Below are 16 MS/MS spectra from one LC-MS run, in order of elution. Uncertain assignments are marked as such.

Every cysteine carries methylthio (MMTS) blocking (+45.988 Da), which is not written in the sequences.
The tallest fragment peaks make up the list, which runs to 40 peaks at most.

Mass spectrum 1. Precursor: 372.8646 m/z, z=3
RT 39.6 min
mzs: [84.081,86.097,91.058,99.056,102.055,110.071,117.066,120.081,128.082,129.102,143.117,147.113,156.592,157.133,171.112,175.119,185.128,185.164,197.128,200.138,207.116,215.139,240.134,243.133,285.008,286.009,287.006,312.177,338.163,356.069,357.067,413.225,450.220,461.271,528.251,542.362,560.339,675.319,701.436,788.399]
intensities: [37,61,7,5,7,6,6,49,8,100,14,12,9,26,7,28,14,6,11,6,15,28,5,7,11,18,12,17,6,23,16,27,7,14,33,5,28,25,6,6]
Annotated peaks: 175.12 -> y_1; 312.18 -> y_2; 156.59 -> y_2++; 413.23 -> y_3; 207.12 -> y_3++; 528.25 -> y_4; 675.32 -> y_5; 338.16 -> y_5++; 788.40 -> y_6; 200.14 -> b_2; 450.22 -> y_7-H2O++; 215.14 -> int. EL-CO; 243.13 -> int. EL; 84.08 -> immonium K-NH3; 86.10 -> immonium L/I; 102.06 -> immonium E; 110.07 -> immonium H; 120.08 -> immonium F
Leading candidate: AKELFDTHR
Conf.: 98%
Protein match: Putative proline--tRNA ligase YHR020W (YHR020W, P38708) | Organism: Saccharomyces cerevisiae

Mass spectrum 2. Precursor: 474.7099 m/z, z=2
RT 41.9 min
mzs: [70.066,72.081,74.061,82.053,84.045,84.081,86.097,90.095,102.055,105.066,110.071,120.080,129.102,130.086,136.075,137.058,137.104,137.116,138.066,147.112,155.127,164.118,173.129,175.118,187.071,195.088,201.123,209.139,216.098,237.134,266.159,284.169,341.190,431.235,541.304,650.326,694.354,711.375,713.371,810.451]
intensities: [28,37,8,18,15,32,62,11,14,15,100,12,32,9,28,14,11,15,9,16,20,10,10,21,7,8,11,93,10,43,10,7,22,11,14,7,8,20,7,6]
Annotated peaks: 147.11 -> y_1; 216.10 -> b_2; 129.10 -> y_1-H2O; 130.09 -> y_1-NH3; 84.05 -> immonium E-H2O; 84.08 -> immonium K-NH3; 102.06 -> immonium E; 136.08 -> immonium Y
Leading candidate: SQMEYYK
Conf.: 85%
Protein match: Midasin (MDN1, Q12019) | Organism: Saccharomyces cerevisiae

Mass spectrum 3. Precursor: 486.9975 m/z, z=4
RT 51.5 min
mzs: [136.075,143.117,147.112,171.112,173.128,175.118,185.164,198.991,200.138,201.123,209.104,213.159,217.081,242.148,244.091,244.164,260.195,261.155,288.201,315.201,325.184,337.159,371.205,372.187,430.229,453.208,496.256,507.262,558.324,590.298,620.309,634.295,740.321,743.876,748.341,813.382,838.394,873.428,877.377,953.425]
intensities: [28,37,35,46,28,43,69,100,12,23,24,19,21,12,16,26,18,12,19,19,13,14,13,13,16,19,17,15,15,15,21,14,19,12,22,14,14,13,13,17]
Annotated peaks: 147.11 -> y_1; 244.16 -> y_2; 315.20 -> y_3; 430.23 -> y_4; 558.32 -> y_5; 213.16 -> b_2; 371.21 -> y_7-NH3++; 185.16 -> a_2; 372.19 -> int. ENK
Leading candidate: LVTDENKEEESIKDAPK
Conf.: 90%
Protein match: Poly(A) polymerase (PAP1, P29468) | Organism: Saccharomyces cerevisiae

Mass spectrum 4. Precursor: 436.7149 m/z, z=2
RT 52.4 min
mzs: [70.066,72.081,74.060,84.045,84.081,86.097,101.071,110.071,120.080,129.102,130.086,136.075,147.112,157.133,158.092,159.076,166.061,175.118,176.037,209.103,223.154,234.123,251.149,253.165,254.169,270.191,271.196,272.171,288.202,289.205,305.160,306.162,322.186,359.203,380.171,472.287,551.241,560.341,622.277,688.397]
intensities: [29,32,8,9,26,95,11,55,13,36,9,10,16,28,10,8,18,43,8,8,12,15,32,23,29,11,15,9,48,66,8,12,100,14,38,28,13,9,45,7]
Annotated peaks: 175.12 -> y_1; 551.24 -> y_4; 622.28 -> y_5; 380.17 -> y_6++; 251.15 -> b_2; 322.19 -> b_3; 158.09 -> y_1-NH3; 223.15 -> a_2; 209.10 -> int. HA; 86.10 -> immonium L/I; 110.07 -> immonium H
Leading candidate: LHANLCR
Conf.: 95%
Protein match: Phenylalanine--tRNA ligase beta subunit (FRS1, P15624) | Organism: Saccharomyces cerevisiae

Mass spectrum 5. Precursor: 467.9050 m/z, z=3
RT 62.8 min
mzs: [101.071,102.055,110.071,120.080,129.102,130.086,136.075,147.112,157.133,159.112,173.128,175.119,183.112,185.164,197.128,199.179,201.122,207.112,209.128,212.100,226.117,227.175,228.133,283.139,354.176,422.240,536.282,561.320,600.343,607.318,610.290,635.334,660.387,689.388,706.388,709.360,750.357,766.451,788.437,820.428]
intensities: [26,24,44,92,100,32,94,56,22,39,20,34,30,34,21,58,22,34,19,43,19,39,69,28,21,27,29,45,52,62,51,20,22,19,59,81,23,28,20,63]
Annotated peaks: 147.11 -> y_1; 689.39 -> y_5; 129.10 -> y_1-H2O; 130.09 -> y_1-NH3; 102.06 -> a_1
Leading candidate: ESDPNAVEWVKK
Conf.: 60%

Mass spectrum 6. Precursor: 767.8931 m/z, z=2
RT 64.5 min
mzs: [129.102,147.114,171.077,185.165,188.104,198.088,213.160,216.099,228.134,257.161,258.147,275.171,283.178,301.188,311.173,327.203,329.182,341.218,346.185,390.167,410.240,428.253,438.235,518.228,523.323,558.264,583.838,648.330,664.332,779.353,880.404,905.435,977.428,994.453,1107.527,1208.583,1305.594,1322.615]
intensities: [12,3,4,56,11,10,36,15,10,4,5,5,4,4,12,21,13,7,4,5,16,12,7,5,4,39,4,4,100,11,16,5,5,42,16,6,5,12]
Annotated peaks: 147.11 -> y_1; 275.17 -> y_2; 438.24 -> y_3; 664.33 -> y_5; 779.35 -> y_6; 880.40 -> y_7; 994.45 -> y_8; 1107.53 -> y_9; 1208.58 -> y_10; 1322.62 -> y_11; 213.16 -> b_2; 327.20 -> b_3; 428.25 -> b_4; 129.10 -> y_1-H2O; 257.16 -> y_2-H2O; 258.15 -> y_2-NH3; 977.43 -> y_8-NH3; 1305.59 -> y_11-NH3; 410.24 -> b_4-H2O; 523.32 -> b_5-H2O; 185.17 -> a_2; 188.10 -> int. NT-CO; 198.09 -> int. NT-H2O; 216.10 -> int. NT; 228.13 -> int. IN; 311.17 -> int. INT-H2O; 329.18 -> int. INT; 390.17 -> int. PEY; 518.23 -> int. PEYQ
Leading candidate: VINTLNTDPEYQK
Conf.: 99%
Protein match: MAP kinase kinase MKK1/SSP32 (MKK1, P32490) | Organism: Saccharomyces cerevisiae

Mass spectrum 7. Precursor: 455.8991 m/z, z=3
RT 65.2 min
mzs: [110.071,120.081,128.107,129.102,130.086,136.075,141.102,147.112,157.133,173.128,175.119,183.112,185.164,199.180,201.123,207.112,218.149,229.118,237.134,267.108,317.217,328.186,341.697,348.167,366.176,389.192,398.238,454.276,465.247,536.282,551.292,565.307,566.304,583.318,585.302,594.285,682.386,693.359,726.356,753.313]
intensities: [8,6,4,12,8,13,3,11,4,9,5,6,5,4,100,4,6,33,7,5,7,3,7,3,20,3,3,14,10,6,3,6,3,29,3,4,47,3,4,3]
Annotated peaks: 175.12 -> y_1; 726.36 -> y_5; 389.19 -> y_9+++; 201.12 -> b_2; 183.11 -> b_2-H2O; 173.13 -> a_2; 120.08 -> immonium F
Leading candidate: VTPDNLEM[+15.9949]FKR
Conf.: 90%
Protein match: Histone deacetylase RPD3 (RPD3, P32561) | Organism: Saccharomyces cerevisiae

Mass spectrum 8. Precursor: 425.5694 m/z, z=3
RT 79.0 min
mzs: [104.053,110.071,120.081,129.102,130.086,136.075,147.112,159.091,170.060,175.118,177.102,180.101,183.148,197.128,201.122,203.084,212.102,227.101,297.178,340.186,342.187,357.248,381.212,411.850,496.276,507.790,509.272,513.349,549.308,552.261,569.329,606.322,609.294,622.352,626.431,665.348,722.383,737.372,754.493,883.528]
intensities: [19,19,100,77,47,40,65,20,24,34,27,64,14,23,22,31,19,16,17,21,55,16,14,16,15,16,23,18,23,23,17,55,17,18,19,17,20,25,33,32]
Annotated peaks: 147.11 -> y_1; 357.25 -> y_3; 513.35 -> y_4; 626.43 -> y_5; 754.49 -> y_6; 883.53 -> y_7; 507.79 -> y_8++; 129.10 -> y_1-H2O; 130.09 -> y_1-NH3; 197.13 -> b_2-CH4SO; 104.05 -> immonium M
Leading candidate: IM[+15.9949]MEQLRPLK
Conf.: 80%
Next best: IMM[+15.9949]EQLRPLK (confidence 20%)
Positional isomers that this scan does not fully resolve.
Protein match: Protein GCN20 (GCN20, P43535) | Organism: Saccharomyces cerevisiae

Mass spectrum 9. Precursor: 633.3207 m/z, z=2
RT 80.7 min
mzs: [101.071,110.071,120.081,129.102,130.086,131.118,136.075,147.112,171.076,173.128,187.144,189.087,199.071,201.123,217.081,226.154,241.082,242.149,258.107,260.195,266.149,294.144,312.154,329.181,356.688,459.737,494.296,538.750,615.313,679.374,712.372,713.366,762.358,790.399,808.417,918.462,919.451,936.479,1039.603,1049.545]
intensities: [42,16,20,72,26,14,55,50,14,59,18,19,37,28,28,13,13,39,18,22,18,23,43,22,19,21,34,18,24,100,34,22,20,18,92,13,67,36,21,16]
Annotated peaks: 147.11 -> y_1; 260.20 -> y_2; 494.30 -> y_4; 679.37 -> y_6; 808.42 -> y_7; 936.48 -> y_8; 217.08 -> b_2; 129.10 -> y_1-H2O; 130.09 -> y_1-NH3; 790.40 -> y_7-H2O; 918.46 -> y_8-H2O; 919.45 -> y_8-NH3; 459.74 -> y_8-H2O++; 199.07 -> b_2-H2O; 312.15 -> b_3-H2O; 189.09 -> a_2; 173.13 -> int. SL-CO; 201.12 -> int. SL; 242.15 -> int. LQ; 258.11 -> int. QE; 329.18 -> int. SLQ; 101.07 -> immonium Q; 120.08 -> immonium F
Leading candidate: ESLQEGQSFLK
Conf.: 99%
Protein match: GTPase-activating protein GYP5 (GYP5, Q12344) | Organism: Saccharomyces cerevisiae

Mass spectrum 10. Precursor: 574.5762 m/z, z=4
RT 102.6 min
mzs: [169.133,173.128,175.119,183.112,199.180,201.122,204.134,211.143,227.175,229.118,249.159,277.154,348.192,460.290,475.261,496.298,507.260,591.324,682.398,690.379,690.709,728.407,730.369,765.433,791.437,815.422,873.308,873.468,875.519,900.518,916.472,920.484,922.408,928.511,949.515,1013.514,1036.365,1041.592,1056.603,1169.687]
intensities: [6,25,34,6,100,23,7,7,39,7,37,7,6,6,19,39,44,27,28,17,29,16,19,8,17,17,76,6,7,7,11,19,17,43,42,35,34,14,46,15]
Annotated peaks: 175.12 -> y_1; 496.30 -> y_4; 682.40 -> y_6; 277.15 -> y_7+++; 916.47 -> y_8; 1013.51 -> y_9; 507.26 -> y_9++; 690.38 -> y_18+++; 227.18 -> b_2; 928.51 -> b_8; 1041.59 -> b_9; 900.52 -> b_16++; 765.43 -> y_7-CH4SO; 949.52 -> y_9-CH4SO; 475.26 -> y_9-CH4SO++; 199.18 -> a_2; 173.13 -> int. LS-CO; 183.11 -> int. LS-H2O; 201.12 -> int. LS; 229.12 -> int. LD; 690.71 -> y_18+++ isotope
Leading candidate: ILSTLDRELLKPSM[+15.9949]SVALHR
Conf.: 90%
Protein match: 26S proteasome regulatory subunit 6B homolog (RPT3, P33298) | Organism: Saccharomyces cerevisiae

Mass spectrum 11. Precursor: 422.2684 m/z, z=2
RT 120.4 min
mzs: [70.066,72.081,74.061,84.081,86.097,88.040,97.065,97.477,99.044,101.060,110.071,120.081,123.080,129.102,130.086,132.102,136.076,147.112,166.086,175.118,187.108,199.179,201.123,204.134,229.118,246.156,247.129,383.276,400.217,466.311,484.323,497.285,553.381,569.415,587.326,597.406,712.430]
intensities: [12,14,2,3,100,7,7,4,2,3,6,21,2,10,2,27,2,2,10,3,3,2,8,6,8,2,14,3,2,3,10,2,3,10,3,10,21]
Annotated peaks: 132.10 -> y_1; 247.13 -> y_2; 383.28 -> b_3; 484.32 -> b_4; 597.41 -> b_5; 712.43 -> b_6; 229.12 -> y_2-H2O; 466.31 -> b_4-H2O; 569.42 -> a_5; 74.06 -> immonium T; 86.10 -> immonium L/I; 88.04 -> immonium D
Leading candidate: RILTLDL
Conf.: 45%
Next best: RLITIDL (confidence 45%)
These differ only by I and L, which have the same mass.

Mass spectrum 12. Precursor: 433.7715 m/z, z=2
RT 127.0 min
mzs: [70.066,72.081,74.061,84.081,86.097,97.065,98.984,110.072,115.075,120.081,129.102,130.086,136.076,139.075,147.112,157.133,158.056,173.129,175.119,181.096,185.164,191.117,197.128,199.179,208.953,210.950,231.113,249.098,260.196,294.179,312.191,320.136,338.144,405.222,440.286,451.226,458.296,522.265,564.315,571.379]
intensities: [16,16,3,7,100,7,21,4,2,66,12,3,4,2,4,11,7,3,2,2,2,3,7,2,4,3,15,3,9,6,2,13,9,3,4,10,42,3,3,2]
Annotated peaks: 147.11 -> y_1; 260.20 -> y_2; 458.30 -> y_4; 571.38 -> y_5; 129.10 -> y_1-H2O; 130.09 -> y_1-NH3; 440.29 -> y_4-H2O; 197.13 -> a_2; 294.18 -> int. IPT-H2O; 312.19 -> int. IPT; 70.07 -> immonium P; 74.06 -> immonium T; 84.08 -> immonium K-NH3; 86.10 -> immonium L/I
Leading candidate: [-17.0265]-QLAIPTLK
Conf.: 98%
Protein match: Phosphate system positive regulatory protein PHO81 (PHO81, P17442) | Organism: Saccharomyces cerevisiae

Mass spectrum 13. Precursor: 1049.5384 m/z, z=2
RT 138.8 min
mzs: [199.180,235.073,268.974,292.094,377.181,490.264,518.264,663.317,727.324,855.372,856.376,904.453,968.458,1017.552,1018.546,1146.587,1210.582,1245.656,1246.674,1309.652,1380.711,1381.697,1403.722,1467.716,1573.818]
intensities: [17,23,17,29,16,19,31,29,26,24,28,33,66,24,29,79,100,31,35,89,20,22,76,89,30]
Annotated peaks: 727.32 -> y_6; 855.37 -> y_7; 968.46 -> y_8; 1210.58 -> y_10; 1309.65 -> y_11; 1380.71 -> y_12; 1467.72 -> y_13; 518.26 -> b_5; 663.32 -> y_6-CH4SO; 1146.59 -> y_10-CH4SO; 1245.66 -> y_11-CH4SO; 1403.72 -> y_13-CH4SO; 1573.82 -> b_15-H2O; 199.18 -> a_2; 490.26 -> a_5; 235.07 -> int. SM[+15.9949]; 292.09 -> int. SM[+15.9949]G
Leading candidate: LISM[+15.9949]GLSAVEIIQGYNM[+15.9949]AR
Conf.: 90%
Protein match: T-complex protein 1 subunit theta (CCT8, P47079) | Organism: Saccharomyces cerevisiae

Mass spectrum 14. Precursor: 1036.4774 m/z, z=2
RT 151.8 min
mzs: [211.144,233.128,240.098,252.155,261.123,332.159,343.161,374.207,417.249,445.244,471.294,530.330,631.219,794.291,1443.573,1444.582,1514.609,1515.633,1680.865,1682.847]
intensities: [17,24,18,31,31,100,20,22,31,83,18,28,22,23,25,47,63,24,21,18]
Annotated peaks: 631.22 -> y_5; 794.29 -> y_6; 1443.57 -> y_13; 1514.61 -> y_14; 211.14 -> b_2; 374.21 -> b_3; 445.24 -> b_4; 417.25 -> a_4; 332.16 -> int. PYA
Leading candidate: LPYAIAGSGSTFIYGYCDK
Conf.: 90%
Protein match: Proteasome subunit beta type-1 (PRE3, P38624) | Organism: Saccharomyces cerevisiae

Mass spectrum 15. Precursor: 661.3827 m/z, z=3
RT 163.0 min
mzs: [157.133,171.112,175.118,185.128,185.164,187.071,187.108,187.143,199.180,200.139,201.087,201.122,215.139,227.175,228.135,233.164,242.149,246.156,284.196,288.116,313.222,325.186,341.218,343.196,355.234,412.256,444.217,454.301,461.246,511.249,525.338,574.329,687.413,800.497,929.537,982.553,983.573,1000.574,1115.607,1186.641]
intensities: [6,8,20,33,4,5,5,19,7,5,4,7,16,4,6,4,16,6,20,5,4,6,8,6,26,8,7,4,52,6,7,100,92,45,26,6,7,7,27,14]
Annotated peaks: 175.12 -> y_1; 246.16 -> y_2; 461.25 -> y_4; 574.33 -> y_5; 687.41 -> y_6; 800.50 -> y_7; 929.54 -> y_8; 1000.57 -> y_9; 1115.61 -> y_10; 1186.64 -> y_11; 185.13 -> b_2; 284.20 -> b_3; 355.23 -> b_4; 454.30 -> b_5; 525.34 -> b_6; 982.55 -> b_11; 444.22 -> y_4-NH3; 157.13 -> a_2; 171.11 -> int. AV; 187.07 -> int. AD; 187.14 -> int. LT-CO; 199.18 -> int. IL-CO; 200.14 -> int. IN-CO; 201.09 -> int. AE; 215.14 -> int. LT; 227.18 -> int. IL; 228.14 -> int. IN; 242.15 -> int. AVA; 288.12 -> int. TAD; 341.22 -> int. LIN; 343.20 -> int. AGLT
Leading candidate: IAVAVAGLTADAEILINTAR
Conf.: 99%
Protein match: Proteasome subunit alpha type-3 (PRE9, P23638) | Organism: Saccharomyces cerevisiae

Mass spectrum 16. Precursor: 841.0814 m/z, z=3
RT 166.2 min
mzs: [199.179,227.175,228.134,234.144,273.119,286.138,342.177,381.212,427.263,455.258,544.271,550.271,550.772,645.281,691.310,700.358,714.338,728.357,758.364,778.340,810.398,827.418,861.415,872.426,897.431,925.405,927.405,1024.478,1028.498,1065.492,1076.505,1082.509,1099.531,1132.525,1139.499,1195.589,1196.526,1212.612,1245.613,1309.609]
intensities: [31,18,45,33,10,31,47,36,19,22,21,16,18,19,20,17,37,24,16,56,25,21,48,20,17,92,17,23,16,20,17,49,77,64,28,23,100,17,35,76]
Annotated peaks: 234.14 -> y_2; 381.21 -> y_3; 544.27 -> y_4; 691.31 -> y_5; 778.34 -> y_6; 925.41 -> y_7; 1024.48 -> y_8; 1139.50 -> y_9; 1196.53 -> y_10; 1309.61 -> y_11; 897.43 -> y_16++; 228.13 -> b_2; 342.18 -> b_3; 455.26 -> b_4; 728.36 -> b_7; 827.42 -> b_8; 1028.50 -> b_10; 1099.53 -> b_11; 1212.61 -> b_12; 714.34 -> y_6-CH4SO; 861.42 -> y_7-CH4SO; 1132.53 -> y_10-CH4SO; 1245.61 -> y_11-CH4SO; 810.40 -> b_8-NH3; 1082.51 -> b_11-NH3; 1195.59 -> b_12-NH3; 427.26 -> a_4; 700.36 -> a_7; 199.18 -> int. IL-CO; 227.18 -> int. IL; 273.12 -> int. SNA; 286.14 -> int. LGD
Leading candidate: LNNLTGDVSNAILGDVFSM[+15.9949]YFSK
Conf.: 99%
Protein match: Cullin-3 (CUL3, P53202) | Organism: Saccharomyces cerevisiae

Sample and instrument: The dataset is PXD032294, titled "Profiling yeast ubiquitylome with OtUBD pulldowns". Source organism: Saccharomyces cerevisiae. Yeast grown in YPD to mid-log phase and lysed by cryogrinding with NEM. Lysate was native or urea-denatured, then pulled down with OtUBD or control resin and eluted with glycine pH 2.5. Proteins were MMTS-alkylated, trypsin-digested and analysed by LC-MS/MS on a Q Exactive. Experimental condition: material: whole cell lysate, affinity pulldown eluate; medium: YPD; time: mid-exponential phase. The protein sample was treated with trypsin for digestion. Data acquired on Q Exactive.